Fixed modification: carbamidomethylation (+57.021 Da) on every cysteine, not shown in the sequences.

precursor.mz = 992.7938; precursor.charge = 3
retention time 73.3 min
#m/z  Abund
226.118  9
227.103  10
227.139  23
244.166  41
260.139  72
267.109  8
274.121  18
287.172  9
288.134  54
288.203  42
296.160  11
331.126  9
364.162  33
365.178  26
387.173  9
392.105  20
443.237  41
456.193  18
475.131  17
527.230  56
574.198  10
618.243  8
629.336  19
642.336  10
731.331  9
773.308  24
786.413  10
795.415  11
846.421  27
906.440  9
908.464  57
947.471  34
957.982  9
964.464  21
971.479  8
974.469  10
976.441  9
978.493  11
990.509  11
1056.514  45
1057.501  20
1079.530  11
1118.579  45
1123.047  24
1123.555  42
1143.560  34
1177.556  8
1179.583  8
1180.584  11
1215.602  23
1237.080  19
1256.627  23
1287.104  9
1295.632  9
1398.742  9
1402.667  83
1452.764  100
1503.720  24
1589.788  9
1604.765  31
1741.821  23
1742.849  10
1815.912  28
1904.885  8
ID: TWESPADWVYHTTPQTETGFAQPNGR
Estimated confidence: 90%
Calculated mass: 2975.3474 Da | Error: +4.1 ppm | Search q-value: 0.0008 | Precursor neutral mass: 2975.360 Da
Marked peaks: {"260.14": "a2+", "288.13": "b2+", "443.24": "y4+", "642.34": "y6+", "846.42": "y8+", "947.47": "y9+", "1177.56": "y11+", "1237.08": "y22++", "1402.67": "y13+", "1503.72": "y14+", "1604.77": "y15+", "1741.82": "y16+", "1904.89": "y17+"}

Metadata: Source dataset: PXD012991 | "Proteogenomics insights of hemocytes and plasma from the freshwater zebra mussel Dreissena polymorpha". The origin of the sample is Dreissena polymorpha. Protein digestion was performed with trypsin. Note that the instrument was Q Exactive.